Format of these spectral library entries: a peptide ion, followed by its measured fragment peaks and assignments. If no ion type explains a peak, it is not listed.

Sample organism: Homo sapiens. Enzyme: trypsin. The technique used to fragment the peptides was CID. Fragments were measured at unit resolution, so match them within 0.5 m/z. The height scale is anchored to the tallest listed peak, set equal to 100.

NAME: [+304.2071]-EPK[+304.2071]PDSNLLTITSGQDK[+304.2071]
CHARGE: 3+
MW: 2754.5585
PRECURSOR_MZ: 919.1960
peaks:
434.39 -> 26 [b1]
451.50 -> 40 [y1]
482.58 -> 15 [b3²⁺]
566.48 -> 18 [y2]
588.47 -> 51 [b5²⁺]
677.57 -> 5 [y3-NH3]
689.15 -> 21 [b7²⁺]
694.67 -> 10 [y3]
695.74 -> 4 [y3+i]
745.61 -> 34 [b8²⁺]
751.65 -> 44 [y4]
752.58 -> 13 [y4+i]
802.32 -> 100 [b9²⁺]
820.70 -> 5 [y5-H2O]
838.65 -> 42 [y5]
839.67 -> 15 [y5+i]
843.83 -> 63 [b10-H2O²⁺]
852.91 -> 45 [b10²⁺]
888.27 -> 7 [y14-H2O²⁺]
909.39 -> 12 [b11²⁺]
939.73 -> 60 [y6]
940.79 -> 21 [y6+i]
959.94 -> 43 [b12²⁺]
963.81 -> 7 [b3]
994.44 -> 19 [b13-H2O²⁺]
1052.85 -> 20 [y7]
1053.84 -> 9 [y7+i]
1135.84 -> 7 [y8-H2O]
1162.14 -> 49 [y16²⁺]
1175.98 -> 6 [b5]
1262.98 -> 9 [b6]
1267.02 -> 11 [y9]
1268.10 -> 6 [y9+i]
1581.18 -> 9 [y12]
Confidence: very high

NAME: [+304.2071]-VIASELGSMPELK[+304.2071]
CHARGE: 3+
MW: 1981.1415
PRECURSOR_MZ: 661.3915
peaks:
395.90 -> 57 [y4²⁺]
451.35 -> 23 [y1]
452.48 -> 4 [y1+i]
522.48 -> 41 [b8-H2O²⁺]
531.21 -> 23 [b8²⁺]
564.52 -> 13 [y2]
588.02 -> 100 [b9-H2O²⁺]
597.10 -> 19 [b9²⁺]
654.42 -> 2 [y9²⁺]
693.53 -> 5 [y3]
766.81 -> 27 [b12²⁺]
790.55 -> 94 [y4]
791.52 -> 36 [y4+i]
804.43 -> 7 [b5]
917.72 -> 4 [b6]
921.61 -> 19 [y5]
922.57 -> 2 [y5+i]
1043.76 -> 13 [b8-H2O]
1192.81 -> 32 [b9]
1193.87 -> 12 [b9+i]
Confidence: very high